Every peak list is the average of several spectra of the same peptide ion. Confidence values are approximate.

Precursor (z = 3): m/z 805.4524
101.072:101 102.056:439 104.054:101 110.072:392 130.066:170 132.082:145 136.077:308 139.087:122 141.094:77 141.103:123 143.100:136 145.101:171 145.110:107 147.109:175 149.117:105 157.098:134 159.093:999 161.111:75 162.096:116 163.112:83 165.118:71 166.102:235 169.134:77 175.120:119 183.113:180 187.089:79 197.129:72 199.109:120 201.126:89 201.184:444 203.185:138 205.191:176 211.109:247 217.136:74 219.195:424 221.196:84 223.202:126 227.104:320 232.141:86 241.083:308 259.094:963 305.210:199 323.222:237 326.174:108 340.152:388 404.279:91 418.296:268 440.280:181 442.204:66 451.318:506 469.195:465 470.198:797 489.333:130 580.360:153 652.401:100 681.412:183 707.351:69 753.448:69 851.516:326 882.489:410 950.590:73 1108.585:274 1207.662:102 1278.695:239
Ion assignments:
159.093	imm. W
451.318	y1
102.056	imm. E
882.489	b5
851.516	y5
136.077	imm. Y
1108.585	b7
418.296	b1
1278.695	b9
305.210	tag ion
681.412	y3
580.360	y2
489.333	b2
326.174	int. PEV
1207.662	b8
652.401	b3
950.590	y6
753.448	b4
What it could be:
1. (itraq8)-IAYTEPEVAWVGLTEK(itraq8) (prob. 99%)
PTMs: an iTRAQ 8-plex tag on the N-terminus and an iTRAQ 8-plex tag on K16
Chemical formula: C98[13C]14H176N24[15N]2O32
Theoretical neutral mass: 2413.3354 Da
From protein: Dihydrolipoyl dehydrogenase (lpdA, P0A9P0)
Order not shown by the fragments: P6-E7, G12-L13

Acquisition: Material from Escherichia coli was analysed. Precursors were fragmented using HCD.